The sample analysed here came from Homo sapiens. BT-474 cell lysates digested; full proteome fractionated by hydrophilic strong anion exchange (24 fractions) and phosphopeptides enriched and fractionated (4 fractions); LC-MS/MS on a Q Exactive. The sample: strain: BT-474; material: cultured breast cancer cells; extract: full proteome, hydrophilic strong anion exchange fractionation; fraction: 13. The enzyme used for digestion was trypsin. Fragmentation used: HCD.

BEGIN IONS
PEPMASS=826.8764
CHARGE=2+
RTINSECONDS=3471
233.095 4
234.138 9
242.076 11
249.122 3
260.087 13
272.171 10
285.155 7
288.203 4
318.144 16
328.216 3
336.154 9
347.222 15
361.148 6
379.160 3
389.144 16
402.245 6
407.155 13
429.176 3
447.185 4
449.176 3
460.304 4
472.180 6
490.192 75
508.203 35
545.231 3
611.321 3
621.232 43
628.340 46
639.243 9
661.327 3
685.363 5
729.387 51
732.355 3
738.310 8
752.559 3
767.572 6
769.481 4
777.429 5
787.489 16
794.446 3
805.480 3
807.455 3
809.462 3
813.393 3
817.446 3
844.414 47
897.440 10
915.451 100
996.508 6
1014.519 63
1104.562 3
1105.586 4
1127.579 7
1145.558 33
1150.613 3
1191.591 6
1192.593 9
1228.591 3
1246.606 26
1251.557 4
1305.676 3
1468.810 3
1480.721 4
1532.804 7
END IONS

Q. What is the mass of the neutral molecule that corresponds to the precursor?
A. First m/z − 1.00728, then × 2: 1651.738 Da.

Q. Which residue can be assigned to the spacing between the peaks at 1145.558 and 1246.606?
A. It works out to 101.048, which fits threonine (T) (residue mass 101.048).

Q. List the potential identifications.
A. (carb)-Q(deam)SFTMVADTPENLR
Estimated confidence: 99%

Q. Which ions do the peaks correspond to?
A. 233.095 internal TM, 242.076 b2-18, 249.122 internal FT, 260.087 b2, 288.203 y2, 318.144 internal SFT-18, 336.154 internal SFT, 379.160 a3, 389.144 b3-18, 402.245 y3, 407.155 b3, 490.192 b4-18, 508.203 b4, 621.232 b5-18, 628.340 y5, 639.243 b5, 729.387 y6, 738.310 b6, 844.414 y7, 897.440 y8-18, 915.451 y8, 996.508 y9-18, 1014.519 y9, 1145.558 y10, 1228.591 y11-18, 1246.606 y11

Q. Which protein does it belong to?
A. LIM and SH3 domain protein 1 (LASP1, Q14847), residues 60 to 73.